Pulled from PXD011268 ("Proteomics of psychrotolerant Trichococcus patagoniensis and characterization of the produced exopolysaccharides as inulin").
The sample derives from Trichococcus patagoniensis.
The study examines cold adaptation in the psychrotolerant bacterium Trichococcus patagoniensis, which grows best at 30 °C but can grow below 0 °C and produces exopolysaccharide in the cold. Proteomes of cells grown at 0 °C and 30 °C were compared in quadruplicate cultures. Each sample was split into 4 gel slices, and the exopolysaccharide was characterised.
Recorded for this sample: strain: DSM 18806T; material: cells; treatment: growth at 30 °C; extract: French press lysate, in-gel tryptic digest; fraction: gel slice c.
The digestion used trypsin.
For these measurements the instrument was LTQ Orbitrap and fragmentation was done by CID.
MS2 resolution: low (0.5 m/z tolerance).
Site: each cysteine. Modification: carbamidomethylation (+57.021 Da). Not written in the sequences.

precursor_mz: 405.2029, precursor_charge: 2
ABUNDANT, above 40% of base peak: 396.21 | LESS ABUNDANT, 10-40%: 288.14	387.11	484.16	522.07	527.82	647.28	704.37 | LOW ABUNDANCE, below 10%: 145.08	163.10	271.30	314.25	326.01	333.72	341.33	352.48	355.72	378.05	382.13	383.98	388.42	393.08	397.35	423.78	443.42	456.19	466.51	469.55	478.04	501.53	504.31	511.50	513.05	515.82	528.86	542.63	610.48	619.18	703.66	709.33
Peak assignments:
163.10,y2
326.01,y3
522.07,y5
288.14,b2
484.16,b4
647.28,b5
704.37,b6
145.08,y2-H2O
504.31,y5-H2O
396.21,prec-H2O 2+
ID: MRPVYGS
Est. probability: 95%
Chemical formula: C35H56N10O10S
Calculated monoisotopic mass: 808.3902 Da
Intensity explained: 63%
Precursor neutral mass: 808.391 Da
Order taken from the database: M1-R2, P3-V4